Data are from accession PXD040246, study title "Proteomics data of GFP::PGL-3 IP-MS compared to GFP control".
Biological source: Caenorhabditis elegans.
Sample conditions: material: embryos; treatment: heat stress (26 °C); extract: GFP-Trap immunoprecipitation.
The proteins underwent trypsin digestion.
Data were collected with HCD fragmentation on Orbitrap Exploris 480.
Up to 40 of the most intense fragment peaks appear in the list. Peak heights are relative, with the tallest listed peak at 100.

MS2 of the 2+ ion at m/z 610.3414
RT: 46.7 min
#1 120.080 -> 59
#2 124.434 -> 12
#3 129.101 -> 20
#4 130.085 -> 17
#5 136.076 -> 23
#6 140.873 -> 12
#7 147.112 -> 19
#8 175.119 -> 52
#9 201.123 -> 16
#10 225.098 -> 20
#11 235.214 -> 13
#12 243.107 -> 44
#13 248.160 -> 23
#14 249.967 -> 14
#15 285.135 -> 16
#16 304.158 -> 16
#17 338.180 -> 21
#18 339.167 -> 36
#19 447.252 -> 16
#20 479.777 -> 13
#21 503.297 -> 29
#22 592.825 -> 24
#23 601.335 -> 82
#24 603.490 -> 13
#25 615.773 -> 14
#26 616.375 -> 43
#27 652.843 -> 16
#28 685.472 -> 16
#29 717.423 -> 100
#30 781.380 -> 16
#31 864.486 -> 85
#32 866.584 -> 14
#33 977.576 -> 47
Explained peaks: [(175.119, "y_1+ +R"), (503.297, "y_5+"), (616.375, "y_6+ +L"), (717.423, "y_7+ +T"), (864.486, "y_8+ +F"), (977.576, "y_9+ +L"), (243.107, "b_2+ +QN"), (225.098, "b_2-H2O+"), (338.180, "b_3-H2O+"), (339.167, "b_3-NH3+"), (601.335, "parent-H2O++"), (120.080, "immonium F")]
Peptide call: QNLFTLTAGVR
Confidence: 0.99
Monoisotopic mass: 1218.6721 Da
Error: -3.1 ppm
Backbone bonds with an ion: 6 of 10
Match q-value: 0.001
Source protein: Condensin complex subunit 1 (dpy-28, Q9U2M1)
Location: 542-552
Measured neutral mass: 1218.668 Da
Stretches of unproven order: Q1-N2, T7-V10